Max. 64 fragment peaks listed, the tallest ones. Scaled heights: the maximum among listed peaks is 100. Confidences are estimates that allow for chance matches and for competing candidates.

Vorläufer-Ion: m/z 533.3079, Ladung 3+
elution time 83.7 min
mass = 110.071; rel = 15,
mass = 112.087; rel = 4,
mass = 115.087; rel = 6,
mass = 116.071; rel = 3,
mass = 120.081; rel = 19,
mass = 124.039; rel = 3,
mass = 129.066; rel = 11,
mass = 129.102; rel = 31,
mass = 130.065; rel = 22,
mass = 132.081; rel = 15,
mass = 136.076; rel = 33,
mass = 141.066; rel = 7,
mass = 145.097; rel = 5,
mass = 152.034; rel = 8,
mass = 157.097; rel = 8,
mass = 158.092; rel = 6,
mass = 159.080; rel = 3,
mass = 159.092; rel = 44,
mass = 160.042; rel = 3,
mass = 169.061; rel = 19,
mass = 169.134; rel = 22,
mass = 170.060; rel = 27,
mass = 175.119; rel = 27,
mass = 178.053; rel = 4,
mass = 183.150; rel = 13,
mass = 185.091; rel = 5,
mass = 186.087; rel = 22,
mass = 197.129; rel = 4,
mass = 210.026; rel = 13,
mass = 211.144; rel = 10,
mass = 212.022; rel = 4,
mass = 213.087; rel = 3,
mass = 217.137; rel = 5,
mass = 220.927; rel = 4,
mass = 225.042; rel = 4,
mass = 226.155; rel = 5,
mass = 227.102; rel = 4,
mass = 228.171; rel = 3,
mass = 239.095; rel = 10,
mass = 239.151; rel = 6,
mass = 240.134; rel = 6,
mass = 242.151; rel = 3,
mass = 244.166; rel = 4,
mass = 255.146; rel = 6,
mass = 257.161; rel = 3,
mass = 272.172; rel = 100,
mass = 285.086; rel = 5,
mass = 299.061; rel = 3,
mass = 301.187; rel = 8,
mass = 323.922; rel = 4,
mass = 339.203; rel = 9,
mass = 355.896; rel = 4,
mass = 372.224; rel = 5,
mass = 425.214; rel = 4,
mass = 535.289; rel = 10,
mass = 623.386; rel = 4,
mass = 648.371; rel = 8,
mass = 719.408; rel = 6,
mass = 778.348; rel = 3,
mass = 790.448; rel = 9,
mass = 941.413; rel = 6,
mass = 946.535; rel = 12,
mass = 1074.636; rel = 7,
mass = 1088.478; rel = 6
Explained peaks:
y2+	244.17
y3+	301.19
y4+	372.22
y5+	535.29
y6+	648.37
y7+	719.41
y8+	790.45
y10+	946.54
y11+	1074.64
b2+	186.09
y1-H2O+	129.10
y2-H2O+	226.16
b2-NH3+	169.06
a2+	158.09
a3+	255.15
internal VAA	242.15
internal QPL	339.20
internal PLQKGV	623.39
immonium Y	136.08
Match: GQPLQKGVAALYAGPK
Posterior probability: 99%
Lower-ranked matches: nothing close
Modified residues: none
Chemical formula: C73H120N20O20
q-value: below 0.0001
Taxon: Leishmania tarentolae
Observed mass: 1596.902 Da

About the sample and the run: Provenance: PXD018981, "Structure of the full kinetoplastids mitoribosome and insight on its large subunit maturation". Species listed for the study: Leishmania tarentolae and Trypanosoma cruzi cruzi. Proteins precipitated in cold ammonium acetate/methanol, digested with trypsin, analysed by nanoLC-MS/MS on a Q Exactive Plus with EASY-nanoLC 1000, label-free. Peptides were generated by digestion with trypsin. The experiment used HCD for fragmentation.